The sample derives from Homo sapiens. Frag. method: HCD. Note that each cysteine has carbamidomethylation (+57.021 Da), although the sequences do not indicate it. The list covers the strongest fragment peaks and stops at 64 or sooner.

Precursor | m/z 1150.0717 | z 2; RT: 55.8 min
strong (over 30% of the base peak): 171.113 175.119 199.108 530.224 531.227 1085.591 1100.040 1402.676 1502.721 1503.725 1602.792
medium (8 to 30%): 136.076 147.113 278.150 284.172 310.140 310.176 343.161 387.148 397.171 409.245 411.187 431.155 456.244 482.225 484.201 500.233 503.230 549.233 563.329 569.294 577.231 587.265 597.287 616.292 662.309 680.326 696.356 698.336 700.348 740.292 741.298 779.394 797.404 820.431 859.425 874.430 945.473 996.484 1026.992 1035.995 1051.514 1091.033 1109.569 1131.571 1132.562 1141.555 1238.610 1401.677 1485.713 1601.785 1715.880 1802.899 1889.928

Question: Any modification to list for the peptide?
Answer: No, nothing to report.

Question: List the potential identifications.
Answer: TPPDSSLVTYELHSRPEQDK - 99%

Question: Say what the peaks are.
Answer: 147.113 (y1); 616.292 (y5); 859.425 (y7); 996.484 (y8); 1109.569 (y9); 1238.610 (y10); 1401.677 (y11); 1502.721 (y12); 1601.785 (y13); 199.108 (b2); 411.187 (b4); 698.336 (b7); 797.404 (b8); 1091.033 (y19-17^2+); 278.150 (b3-18); 680.326 (b7-18); 779.394 (b8-18); 171.113 (a2); 1141.555 (prec-17^2+); 310.140 (int. PPD); 387.148 (int. PDSS); 397.171 (int. PPDS); 484.201 (int. PPDSS); 500.233 (int. PDSSL); 597.287 (int. PPDSSL); 136.076 (imm. Y); 1402.676 (y11 M+1); 1503.725 (y12 M+1); 1602.792 (y13 M+1)

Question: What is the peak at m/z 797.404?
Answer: m/z 797.404, ion b8, the first 8 residues (TPPDSSLV), charge 1+.

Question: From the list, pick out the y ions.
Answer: y1, y5, y7, y8, y9, y10, y11, y12 and y13.

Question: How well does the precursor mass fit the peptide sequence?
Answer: Since the calculated m/z is 1150.0637, the error works out to +7.0 ppm.

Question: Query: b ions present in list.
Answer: b2, b4, b7 and b8.